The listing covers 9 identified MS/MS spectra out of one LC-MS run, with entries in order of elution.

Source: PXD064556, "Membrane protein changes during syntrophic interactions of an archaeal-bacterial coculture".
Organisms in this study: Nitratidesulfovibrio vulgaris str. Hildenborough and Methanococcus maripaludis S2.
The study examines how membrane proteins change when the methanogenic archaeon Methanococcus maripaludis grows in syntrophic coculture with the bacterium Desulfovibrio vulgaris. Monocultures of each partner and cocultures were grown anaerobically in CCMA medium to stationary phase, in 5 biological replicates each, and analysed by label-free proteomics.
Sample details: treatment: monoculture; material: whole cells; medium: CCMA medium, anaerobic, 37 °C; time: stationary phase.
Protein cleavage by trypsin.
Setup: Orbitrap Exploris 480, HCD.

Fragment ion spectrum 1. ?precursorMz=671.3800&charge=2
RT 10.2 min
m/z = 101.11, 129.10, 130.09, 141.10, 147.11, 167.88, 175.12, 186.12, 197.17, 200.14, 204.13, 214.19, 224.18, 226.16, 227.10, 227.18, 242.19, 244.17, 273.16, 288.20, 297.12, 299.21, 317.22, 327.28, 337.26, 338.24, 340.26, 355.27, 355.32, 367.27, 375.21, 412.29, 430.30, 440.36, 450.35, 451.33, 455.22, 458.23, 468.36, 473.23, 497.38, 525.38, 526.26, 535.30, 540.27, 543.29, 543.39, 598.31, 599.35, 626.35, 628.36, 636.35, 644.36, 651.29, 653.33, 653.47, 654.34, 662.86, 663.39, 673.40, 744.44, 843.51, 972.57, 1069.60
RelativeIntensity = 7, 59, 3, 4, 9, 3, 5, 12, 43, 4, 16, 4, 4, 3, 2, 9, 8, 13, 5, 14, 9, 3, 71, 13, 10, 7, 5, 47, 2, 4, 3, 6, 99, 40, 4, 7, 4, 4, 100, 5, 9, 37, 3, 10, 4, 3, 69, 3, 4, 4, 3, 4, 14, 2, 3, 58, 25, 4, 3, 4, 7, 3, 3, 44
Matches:
1) SGKPEVAEAIGKR [strong, 90%]
PTMs: none
Bonds covered: 6 of 12
Organism: Methanococcus maripaludis
Annotation: 175.12 = y(1), 673.40 = y(6), 744.44 = y(7), 843.51 = y(8), 1069.60 = y(10), 535.30 = y(10)^2, 599.35 = y(11)^2, 273.16 = b(3), 662.86 = p-NH3^2, 101.11 = immonium K

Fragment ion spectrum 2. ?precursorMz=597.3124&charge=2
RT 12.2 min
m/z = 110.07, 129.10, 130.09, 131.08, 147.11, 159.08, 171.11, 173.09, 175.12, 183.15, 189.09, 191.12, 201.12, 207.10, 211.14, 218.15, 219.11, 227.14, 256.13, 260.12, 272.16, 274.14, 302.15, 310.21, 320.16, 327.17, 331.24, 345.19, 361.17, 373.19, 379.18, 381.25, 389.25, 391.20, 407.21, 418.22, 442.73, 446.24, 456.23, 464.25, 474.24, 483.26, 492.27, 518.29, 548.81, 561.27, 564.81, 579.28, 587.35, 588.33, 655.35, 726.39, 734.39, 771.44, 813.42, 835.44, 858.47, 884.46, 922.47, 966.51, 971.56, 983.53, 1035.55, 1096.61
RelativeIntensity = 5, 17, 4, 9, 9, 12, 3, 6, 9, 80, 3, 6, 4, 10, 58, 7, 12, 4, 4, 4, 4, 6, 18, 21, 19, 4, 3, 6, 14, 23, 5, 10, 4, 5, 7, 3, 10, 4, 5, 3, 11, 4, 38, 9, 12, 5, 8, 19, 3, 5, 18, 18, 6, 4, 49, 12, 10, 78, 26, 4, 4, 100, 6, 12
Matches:
1) SALSTM(+15.99)QQIAK [strong, 90%]
PTMs: oxidation on M6
Bonds covered: 8 of 10
Organism: Methanococcus maripaludis
Annotation: 147.11 = y(1), 218.15 = y(2), 331.24 = y(3), 587.35 = y(5), 734.39 = y(6), 835.44 = y(7), 418.22 = y(7)^2, 922.47 = y(8), 1035.55 = y(9), 159.08 = b(2), 272.16 = b(3), 129.10 = y(1)-H2O, 130.09 = y(1)-NH3, 201.12 = y(2)-NH3, 858.47 = y(8)-CH4SO, 131.08 = a(2)

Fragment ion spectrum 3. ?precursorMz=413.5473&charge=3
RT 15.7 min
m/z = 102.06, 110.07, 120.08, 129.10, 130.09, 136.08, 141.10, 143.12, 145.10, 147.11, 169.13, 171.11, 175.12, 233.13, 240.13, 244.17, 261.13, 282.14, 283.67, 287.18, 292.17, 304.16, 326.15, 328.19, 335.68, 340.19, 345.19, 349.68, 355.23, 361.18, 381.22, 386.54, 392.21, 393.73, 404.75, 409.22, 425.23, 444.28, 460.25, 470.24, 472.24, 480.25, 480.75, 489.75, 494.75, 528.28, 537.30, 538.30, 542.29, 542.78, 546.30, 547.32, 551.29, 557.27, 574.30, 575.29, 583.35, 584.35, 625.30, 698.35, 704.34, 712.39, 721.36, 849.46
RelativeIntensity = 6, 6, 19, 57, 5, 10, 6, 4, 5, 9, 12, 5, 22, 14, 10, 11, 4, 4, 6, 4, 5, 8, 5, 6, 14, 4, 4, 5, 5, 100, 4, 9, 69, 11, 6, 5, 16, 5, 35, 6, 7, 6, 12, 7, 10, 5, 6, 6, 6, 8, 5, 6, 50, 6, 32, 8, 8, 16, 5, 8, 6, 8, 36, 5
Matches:
1) M(+15.99)LEKFNVGER [very strong, 99%]
PTMs: oxidation on M1
Bonds covered: 9 of 9
Organism: Methanococcus maripaludis
Annotation: 175.12 = y(1), 304.16 = y(2), 361.18 = y(3), 460.25 = y(4), 574.30 = y(5), 721.36 = y(6), 849.46 = y(7), 425.23 = y(7)^2, 489.75 = y(8)^2, 546.30 = y(9)^2, 261.13 = b(2), 557.27 = y(5)-NH3, 704.34 = y(6)-NH3, 480.75 = y(8)-H2O^2, 233.13 = a(2), 392.21 = p-CH4SO^3, 102.06 = immonium E, 120.08 = immonium F

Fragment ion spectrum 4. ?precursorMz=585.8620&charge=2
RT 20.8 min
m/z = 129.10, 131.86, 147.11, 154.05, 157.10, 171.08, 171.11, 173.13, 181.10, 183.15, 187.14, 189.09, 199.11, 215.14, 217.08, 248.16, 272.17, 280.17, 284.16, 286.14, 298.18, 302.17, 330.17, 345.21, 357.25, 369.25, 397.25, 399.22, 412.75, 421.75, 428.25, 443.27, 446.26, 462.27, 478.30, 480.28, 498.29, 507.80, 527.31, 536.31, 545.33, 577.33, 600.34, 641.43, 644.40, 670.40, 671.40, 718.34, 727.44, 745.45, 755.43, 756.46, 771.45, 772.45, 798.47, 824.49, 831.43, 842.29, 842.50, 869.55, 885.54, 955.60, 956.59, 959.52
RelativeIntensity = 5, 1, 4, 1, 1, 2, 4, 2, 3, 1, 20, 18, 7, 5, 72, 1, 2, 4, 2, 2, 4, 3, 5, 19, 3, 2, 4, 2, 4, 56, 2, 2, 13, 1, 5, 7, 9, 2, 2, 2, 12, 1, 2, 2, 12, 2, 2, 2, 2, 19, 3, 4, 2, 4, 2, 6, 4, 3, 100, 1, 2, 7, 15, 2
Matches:
1) TISIDVGKPIK [strong, 90%]
PTMs: none
Bonds covered: 6 of 10
Organism: Methanococcus maripaludis
Annotation: 147.11 = y(1), 357.25 = y(3), 641.43 = y(6), 756.46 = y(7), 869.55 = y(8), 956.59 = y(9), 215.14 = b(2), 302.17 = b(3), 129.10 = y(1)-H2O, 284.16 = b(3)-H2O, 397.25 = b(4)-H2O, 399.22 = b(8)-NH3^2, 187.14 = a(2)
Further peaks fit a co-eluting peptide: SEIPTVVTPTK, charge 2, m/z 586.33; its peaks: 217.08 = b(2), 248.16 = y(2), 330.17 = b(3), 345.21 = y(3), 446.26 = y(4), 545.33 = y(5), 644.40 = y(6), 745.45 = y(7), 842.50 = y(8)

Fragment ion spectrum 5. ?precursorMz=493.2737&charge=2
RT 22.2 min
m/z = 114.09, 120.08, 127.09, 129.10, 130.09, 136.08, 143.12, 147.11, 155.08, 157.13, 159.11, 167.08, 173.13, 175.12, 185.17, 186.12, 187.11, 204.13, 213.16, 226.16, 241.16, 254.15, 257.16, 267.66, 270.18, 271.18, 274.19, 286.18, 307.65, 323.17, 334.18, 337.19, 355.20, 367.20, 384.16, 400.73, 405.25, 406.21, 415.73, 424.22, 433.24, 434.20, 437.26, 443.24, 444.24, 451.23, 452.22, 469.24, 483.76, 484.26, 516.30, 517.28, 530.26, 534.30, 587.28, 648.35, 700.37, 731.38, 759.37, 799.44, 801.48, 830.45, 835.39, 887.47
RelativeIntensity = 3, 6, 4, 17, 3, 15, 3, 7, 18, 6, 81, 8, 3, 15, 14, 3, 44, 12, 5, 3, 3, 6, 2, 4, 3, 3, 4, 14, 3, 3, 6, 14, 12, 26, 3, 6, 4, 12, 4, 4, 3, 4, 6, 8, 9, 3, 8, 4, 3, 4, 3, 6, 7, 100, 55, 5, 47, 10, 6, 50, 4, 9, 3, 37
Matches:
1) SVVIGYYGK [very strong, 99%]
PTMs: none
Bonds covered: 7 of 8
Organism: Methanococcus maripaludis
Annotation: 147.11 = y(1), 204.13 = y(2), 367.20 = y(3), 530.26 = y(4), 587.28 = y(5), 700.37 = y(6), 799.44 = y(7), 187.11 = b(2), 286.18 = b(3), 129.10 = y(1)-H2O, 130.09 = y(1)-NH3, 186.12 = y(2)-H2O, 159.11 = a(2), 185.17 = int(VI-CO), 213.16 = int(VI), 270.18 = int(VIG), 334.18 = int(IGY), 384.16 = int(GYY), 433.24 = int(VIGY), 136.08 = immonium Y

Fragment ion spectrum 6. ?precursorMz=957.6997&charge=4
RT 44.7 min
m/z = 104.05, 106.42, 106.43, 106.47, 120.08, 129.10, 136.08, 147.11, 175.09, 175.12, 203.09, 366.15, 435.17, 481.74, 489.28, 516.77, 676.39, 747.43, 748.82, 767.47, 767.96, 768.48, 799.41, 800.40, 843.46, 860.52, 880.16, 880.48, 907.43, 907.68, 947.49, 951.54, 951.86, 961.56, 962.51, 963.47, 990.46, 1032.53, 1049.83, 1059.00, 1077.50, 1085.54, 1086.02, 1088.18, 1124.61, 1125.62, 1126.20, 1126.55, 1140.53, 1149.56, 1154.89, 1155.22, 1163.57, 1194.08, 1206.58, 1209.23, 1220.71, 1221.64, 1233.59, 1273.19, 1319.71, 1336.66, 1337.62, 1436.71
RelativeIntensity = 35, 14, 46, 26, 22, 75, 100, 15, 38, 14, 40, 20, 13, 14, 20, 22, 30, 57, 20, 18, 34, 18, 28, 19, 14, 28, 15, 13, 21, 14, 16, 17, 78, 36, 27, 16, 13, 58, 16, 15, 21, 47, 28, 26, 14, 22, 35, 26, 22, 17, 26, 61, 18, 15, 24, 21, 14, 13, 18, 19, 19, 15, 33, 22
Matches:
1) MAYSIDSGQELKEFLHGEQDIVMEDYGEFYKR [strong, 90%]
PTMs: none
Bonds covered: 8 of 31
Organism: Methanococcus maripaludis
Annotation: 175.12 = y(1), 799.41 = y(6), 481.74 = y(7)^2, 1077.50 = y(8), 1049.83 = y(26)^3, 1088.18 = y(27)^3, 1154.89 = y(29)^3, 1209.23 = y(30)^3, 203.09 = b(2), 366.15 = b(3), 435.17 = b(4)-H2O, 175.09 = a(2), 104.05 = immonium M, 120.08 = immonium F, 136.08 = immonium Y, 1155.22 = y(29)^3 M+1

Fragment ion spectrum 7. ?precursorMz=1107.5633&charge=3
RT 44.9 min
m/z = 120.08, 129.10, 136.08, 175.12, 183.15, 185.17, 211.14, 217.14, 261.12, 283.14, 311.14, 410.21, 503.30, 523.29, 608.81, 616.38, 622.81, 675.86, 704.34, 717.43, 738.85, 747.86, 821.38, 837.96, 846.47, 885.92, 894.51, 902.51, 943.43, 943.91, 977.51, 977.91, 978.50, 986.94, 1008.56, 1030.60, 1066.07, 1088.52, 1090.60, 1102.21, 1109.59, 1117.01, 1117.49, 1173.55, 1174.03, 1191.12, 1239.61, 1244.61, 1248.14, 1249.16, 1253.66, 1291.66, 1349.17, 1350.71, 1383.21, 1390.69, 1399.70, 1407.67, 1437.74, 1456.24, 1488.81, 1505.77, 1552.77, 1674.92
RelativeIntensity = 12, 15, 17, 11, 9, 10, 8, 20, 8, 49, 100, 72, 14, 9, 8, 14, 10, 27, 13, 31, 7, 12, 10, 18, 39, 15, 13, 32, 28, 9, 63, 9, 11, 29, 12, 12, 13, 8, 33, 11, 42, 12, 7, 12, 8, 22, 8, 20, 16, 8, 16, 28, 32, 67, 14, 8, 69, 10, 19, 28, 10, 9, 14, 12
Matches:
1) FYVITDSNYSDEVISVEESLKGGATSIQLR [very strong, 98%]
PTMs: none
Bonds covered: 18 of 29
Organism: Methanococcus maripaludis
Annotation: 175.12 = y(1), 616.38 = y(5), 717.43 = y(6), 902.51 = y(9), 1030.60 = y(10), 1488.81 = y(14), 1674.92 = y(16), 837.96 = y(16)^2, 894.51 = y(17)^2, 1008.56 = y(19)^2, 1066.07 = y(20)^2, 1109.59 = y(21)^2, 1191.12 = y(22)^2, 1248.14 = y(23)^2, 1291.66 = y(24)^2, 1349.17 = y(25)^2, 1399.70 = y(26)^2, 1456.24 = y(27)^2, 1505.77 = y(28)^2, 311.14 = b(2), 410.21 = b(3), 523.29 = b(4), 1390.69 = y(26)-H2O^2, 283.14 = a(2), 120.08 = immonium F, 136.08 = immonium Y

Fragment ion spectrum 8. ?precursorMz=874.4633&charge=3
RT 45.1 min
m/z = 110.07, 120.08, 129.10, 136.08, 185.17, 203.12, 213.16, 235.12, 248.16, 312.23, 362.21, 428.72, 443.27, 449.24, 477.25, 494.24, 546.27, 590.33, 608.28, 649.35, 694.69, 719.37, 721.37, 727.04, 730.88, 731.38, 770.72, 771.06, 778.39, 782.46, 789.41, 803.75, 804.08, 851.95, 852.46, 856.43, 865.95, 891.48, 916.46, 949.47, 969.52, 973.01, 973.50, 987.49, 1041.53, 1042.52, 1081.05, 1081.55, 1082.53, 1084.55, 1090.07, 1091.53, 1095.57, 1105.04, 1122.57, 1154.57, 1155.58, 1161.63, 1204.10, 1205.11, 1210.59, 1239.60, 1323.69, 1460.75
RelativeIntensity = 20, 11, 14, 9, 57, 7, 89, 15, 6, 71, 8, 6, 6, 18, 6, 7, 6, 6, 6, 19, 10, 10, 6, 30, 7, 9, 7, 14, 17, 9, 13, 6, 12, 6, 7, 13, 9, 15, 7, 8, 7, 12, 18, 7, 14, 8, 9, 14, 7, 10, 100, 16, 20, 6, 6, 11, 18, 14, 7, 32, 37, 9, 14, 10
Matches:
1) IVVMPHLEIEHIDGFLESLSNTK [very strong, 99%]
PTMs: none
Bonds covered: 17 of 22
Organism: Methanococcus maripaludis
Annotation: 248.16 = y(2), 362.21 = y(3), 449.24 = y(4), 649.35 = y(6), 778.39 = y(7), 891.48 = y(8), 1095.57 = y(10), 1210.59 = y(11), 1323.69 = y(12), 1460.75 = y(13), 730.88 = y(13)^2, 851.95 = y(15)^2, 916.46 = y(16)^2, 973.01 = y(17)^2, 1041.53 = y(18)^2, 1090.07 = y(19)^2, 1155.58 = y(20)^2, 770.72 = y(20)^3, 1205.11 = y(21)^2, 803.75 = y(21)^3, 213.16 = b(2), 312.23 = b(3), 443.27 = b(4), 1161.63 = b(10), 865.95 = b(15)^2, 129.10 = y(1)-H2O, 1081.05 = y(19)-H2O^2, 1081.55 = y(19)-NH3^2, 185.17 = a(2), 235.12 = int(PH), 477.25 = int(PHLE), 590.33 = int(PHLEI), 110.07 = immonium H, 120.08 = immonium F, 731.38 = y(13)^2 M+1, 771.06 = y(20)^3 M+1, 973.50 = y(17)^2 M+1

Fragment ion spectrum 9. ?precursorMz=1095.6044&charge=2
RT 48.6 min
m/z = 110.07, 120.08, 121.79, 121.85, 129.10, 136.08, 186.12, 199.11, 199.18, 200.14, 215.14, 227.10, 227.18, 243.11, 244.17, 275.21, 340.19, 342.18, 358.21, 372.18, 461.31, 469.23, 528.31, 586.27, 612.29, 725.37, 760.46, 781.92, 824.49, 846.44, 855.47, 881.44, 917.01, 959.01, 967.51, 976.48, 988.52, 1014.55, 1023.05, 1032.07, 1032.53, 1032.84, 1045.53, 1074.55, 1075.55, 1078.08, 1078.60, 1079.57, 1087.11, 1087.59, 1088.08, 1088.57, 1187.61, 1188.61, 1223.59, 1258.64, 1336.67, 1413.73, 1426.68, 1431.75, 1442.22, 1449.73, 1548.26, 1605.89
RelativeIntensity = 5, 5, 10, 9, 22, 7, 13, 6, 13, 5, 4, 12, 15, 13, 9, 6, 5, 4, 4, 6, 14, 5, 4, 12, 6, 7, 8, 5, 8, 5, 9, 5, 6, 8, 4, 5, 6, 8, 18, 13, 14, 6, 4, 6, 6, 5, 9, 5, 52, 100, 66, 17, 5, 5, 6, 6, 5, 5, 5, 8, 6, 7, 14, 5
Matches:
1) QRWDFIEVLKDALDSVKK [strong, 90%]
PTMs: none
Bonds covered: 7 of 17
Organism: Methanococcus maripaludis
Annotation: 275.21 = y(2), 461.31 = y(4), 760.46 = y(7), 586.27 = b(4), 846.44 = b(6), 1074.55 = b(8), 1187.61 = b(9), 129.10 = y(1)-H2O, 1023.05 = y(17)-NH3^2, 1413.73 = b(11)-NH3, 120.08 = immonium F, 1075.55 = b(8) M+1, 1188.61 = b(9) M+1